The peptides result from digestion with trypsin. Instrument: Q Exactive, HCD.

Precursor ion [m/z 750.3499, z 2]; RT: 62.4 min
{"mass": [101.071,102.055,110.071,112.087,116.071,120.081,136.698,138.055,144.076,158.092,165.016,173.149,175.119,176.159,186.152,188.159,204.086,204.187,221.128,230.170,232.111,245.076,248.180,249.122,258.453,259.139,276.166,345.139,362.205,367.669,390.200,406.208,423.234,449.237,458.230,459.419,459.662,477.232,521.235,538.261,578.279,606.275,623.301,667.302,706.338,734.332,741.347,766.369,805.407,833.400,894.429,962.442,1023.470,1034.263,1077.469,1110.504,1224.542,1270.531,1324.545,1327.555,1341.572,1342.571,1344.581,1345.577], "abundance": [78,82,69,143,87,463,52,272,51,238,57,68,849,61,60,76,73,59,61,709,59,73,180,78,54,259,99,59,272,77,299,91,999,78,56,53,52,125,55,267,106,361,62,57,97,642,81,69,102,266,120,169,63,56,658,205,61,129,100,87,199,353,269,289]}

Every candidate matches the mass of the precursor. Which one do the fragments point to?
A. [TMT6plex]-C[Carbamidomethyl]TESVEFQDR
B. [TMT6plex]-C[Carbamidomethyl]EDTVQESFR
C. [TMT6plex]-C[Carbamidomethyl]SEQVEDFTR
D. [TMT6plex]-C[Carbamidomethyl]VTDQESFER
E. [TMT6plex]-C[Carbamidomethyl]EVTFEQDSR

Option: C; peptide: [TMT6plex]-C[Carbamidomethyl]SEQVEDFTR. Matched fragment ions of the b and y series: 3 for A, 5 for B, 17 for C, 7 for D and 3 for E.

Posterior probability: 0.99
Ions assigned: 175.119 -> y1, 276.166 -> y2, 423.234 -> y3, 538.261 -> y4, 667.302 -> y5, 766.369 -> y6, 894.429 -> y7, 1023.470 -> y8, 1110.504 -> y9, 390.200 -> b1, 477.232 -> b2, 606.275 -> b3, 734.332 -> b4, 833.400 -> b5, 962.442 -> b6, 1077.469 -> b7, 1224.542 -> b8, 158.092 -> y1-NH3, 259.139 -> y2-NH3, 406.208 -> y3-NH3, 521.235 -> y4-NH3, 362.205 -> a1, 449.237 -> a2, 578.279 -> a3, 706.338 -> a4, 805.407 -> a5, 741.347 -> prec-H2O(2+), 221.128 -> internal FT-CO, 245.076 -> internal ED, 249.122 -> internal FT, 345.139 -> internal SEQ, 101.071 -> imm(Q), 102.055 -> imm(E), 112.087 -> imm(R-NH3), 120.081 -> imm(F), 230.170 -> tag ion